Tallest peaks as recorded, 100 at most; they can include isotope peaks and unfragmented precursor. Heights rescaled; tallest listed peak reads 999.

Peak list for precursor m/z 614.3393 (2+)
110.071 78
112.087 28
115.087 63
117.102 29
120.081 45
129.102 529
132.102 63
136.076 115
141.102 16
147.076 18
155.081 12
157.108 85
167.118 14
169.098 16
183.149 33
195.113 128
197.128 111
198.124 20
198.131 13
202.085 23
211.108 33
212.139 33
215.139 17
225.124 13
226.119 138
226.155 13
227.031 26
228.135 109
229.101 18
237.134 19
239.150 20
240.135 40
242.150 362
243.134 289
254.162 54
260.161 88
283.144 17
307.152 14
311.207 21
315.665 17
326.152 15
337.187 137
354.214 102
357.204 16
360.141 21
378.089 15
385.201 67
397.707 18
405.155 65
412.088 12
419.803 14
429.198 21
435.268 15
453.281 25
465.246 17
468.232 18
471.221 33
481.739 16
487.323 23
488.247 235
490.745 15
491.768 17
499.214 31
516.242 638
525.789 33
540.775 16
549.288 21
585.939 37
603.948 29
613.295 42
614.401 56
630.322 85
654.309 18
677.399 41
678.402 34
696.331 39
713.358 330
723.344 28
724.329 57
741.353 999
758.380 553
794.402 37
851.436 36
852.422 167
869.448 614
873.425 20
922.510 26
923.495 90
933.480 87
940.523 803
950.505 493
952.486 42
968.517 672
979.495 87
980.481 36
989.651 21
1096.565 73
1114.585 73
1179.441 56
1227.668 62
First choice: RPMMPQKVQL (prob. 99%)
Formula: C53H94N16O13S2 | Bonds covered: 8 of 9 | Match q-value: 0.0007 | Source protein: Mitotic deacetylase-associated SANT domain protein (MIDEAS, Q6PJG2) | Location: 180-189 | Measured neutral mass: 1226.664 Da
Peak annotations: 112.087 immonium R-NH3; 132.102 y1+; 198.124 internal PQ-CO; 226.119 internal PQ; 228.135 internal VQ; 229.101 internal PM; 237.134 b2-NH3+; 242.150 y2-H2O+; 243.134 y2-NH3+; 254.162 b2+; 260.161 y2+; 307.152 b5++; 354.214 internal PQK; 357.204 a3+; 360.141 internal PMM; 385.201 b3+; 453.281 internal PQKV; 487.323 y4+; 488.247 a4+; 499.214 b4-NH3+; 516.242 b4+; 713.358 a6+; 723.344 b6-H2O+; 724.329 b6-NH3+; 741.353 b6+; 851.436 b7-H2O+; 852.422 b7-NH3+; 869.448 b7+; 940.523 a8+; 950.505 b8-H2O+; 968.517 b8+; 1096.565 b9+; 1227.668 precursor+

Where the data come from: Derived from Homo sapiens. Sample details: material: lung tumor tissue; clinical group: non-small cell lung carcinoma; extract: MHC class I immunoprecipitation (W6/32), eluted peptides. The peptides were not produced by a protease digestion step. The mass spectrometer used for acquisition was orbitrap.